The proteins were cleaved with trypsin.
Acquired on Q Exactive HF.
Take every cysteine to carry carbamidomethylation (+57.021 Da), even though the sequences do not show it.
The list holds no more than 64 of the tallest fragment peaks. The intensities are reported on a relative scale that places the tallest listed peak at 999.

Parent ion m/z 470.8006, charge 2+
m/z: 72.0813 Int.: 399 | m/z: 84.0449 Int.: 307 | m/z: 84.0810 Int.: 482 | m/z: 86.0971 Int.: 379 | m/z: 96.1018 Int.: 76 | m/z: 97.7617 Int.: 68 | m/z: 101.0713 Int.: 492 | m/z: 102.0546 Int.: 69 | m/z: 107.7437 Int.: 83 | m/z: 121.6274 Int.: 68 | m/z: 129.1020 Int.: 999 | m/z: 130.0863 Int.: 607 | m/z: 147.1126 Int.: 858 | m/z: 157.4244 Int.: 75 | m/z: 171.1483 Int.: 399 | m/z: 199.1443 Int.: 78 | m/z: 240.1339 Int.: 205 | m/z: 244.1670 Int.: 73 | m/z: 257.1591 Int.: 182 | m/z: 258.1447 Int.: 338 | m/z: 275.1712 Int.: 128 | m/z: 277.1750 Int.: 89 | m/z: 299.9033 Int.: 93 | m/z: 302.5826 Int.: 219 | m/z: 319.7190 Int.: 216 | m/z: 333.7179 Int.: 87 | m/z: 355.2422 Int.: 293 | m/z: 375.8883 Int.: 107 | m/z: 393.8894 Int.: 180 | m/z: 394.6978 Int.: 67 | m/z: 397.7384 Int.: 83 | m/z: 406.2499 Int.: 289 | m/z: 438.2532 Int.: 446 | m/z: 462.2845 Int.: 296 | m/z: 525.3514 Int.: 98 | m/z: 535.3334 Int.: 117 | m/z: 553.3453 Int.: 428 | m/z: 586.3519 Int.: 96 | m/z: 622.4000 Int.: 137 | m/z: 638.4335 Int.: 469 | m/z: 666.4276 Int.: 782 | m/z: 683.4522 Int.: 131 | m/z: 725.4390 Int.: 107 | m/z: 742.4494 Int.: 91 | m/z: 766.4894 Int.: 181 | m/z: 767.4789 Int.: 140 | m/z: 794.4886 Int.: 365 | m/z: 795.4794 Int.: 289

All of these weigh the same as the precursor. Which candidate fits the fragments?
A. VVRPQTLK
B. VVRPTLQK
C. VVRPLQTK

B, sequence VVRPTLQK. The counts of b and y ions that match are 6 for A, 11 for B and 6 for C.

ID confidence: 95%
Fragment assignments: imm. V at 72.0813; imm. Q-17 at 84.0449; imm. K-17 at 84.0810; imm. L/I at 86.0971; imm. Q at 101.0713; y1-18 at 129.1020; y1-17 at 130.0863; y1 at 147.1126; a2 at 171.1483; b2 at 199.1443; y2-18 at 257.1591; y2-17 at 258.1447; y2 at 275.1712; b5^2 at 277.1750; b6^2 at 333.7179; b3 at 355.2422; precursor-17^2 at 462.2845; a5 at 525.3514; b5-18 at 535.3334; b5 at 553.3453; y5 at 586.3519; a6 at 638.4335; b6 at 666.4276; y6-17 at 725.4390; y6 at 742.4494; a7 at 766.4894; b7 at 794.4886